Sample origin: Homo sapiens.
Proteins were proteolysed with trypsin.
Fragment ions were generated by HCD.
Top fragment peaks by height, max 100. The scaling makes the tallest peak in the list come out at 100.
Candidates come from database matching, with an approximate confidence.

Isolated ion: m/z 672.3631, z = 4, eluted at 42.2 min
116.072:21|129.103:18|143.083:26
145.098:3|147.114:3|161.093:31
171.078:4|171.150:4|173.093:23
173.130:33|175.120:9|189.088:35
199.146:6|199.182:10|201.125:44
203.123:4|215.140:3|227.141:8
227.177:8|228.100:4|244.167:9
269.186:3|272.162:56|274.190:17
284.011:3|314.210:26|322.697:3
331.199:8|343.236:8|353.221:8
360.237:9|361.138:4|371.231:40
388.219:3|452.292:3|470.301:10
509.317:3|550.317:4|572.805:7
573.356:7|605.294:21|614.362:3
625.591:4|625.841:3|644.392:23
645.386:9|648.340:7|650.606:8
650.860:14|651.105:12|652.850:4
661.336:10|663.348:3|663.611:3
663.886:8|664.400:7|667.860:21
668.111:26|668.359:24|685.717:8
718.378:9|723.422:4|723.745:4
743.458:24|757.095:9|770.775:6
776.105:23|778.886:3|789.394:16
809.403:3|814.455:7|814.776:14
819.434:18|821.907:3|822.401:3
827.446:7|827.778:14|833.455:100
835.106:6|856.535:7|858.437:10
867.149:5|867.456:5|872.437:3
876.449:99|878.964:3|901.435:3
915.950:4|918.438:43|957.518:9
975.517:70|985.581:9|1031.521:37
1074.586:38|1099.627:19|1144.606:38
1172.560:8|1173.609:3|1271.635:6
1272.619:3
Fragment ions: 833.455 = y24^3, 272.162 = GTL internal, 189.088 = b2, 161.093 = a2, 668.111 = prec-17^4, 668.359 = prec-17^4+i, 743.458 = y7, 644.392 = y6, 776.105 = y22^3, 667.860 = prec-18^4, 1099.627 = y10, 650.860 = y25^4+i, 651.105 = y25^4+2i, 360.237 = y3, 757.095 = y21^3, 175.120 = y1, 985.581 = y9, 650.606 = y25^4, 685.717 = y19^3, 856.535 = y8, 573.356 = y5, 814.455 = y23^3, 228.100 = b3-18, 550.317 = y10^2, 171.078 = b2-18, 361.138 = b4, 723.422 = y20^3, 915.950 = b18^2, 322.697 = y6^2, 614.362 = y11^2
Sequence: STGDGTLGRASEVEVKNEIVANVGKR (prob. 99%)
PTMs: none
Theoretical neutral mass: 2685.4046 Da
Intensity explained: 35%
Backbone bonds with an ion: 16 of 25
Protein match: Leucine-rich repeat flightless-interacting protein 1 (LRRFIP1, Q32MZ4)
Position in protein: 290-315
Organism: Homo sapiens
Precursor neutral mass: 2685.423 Da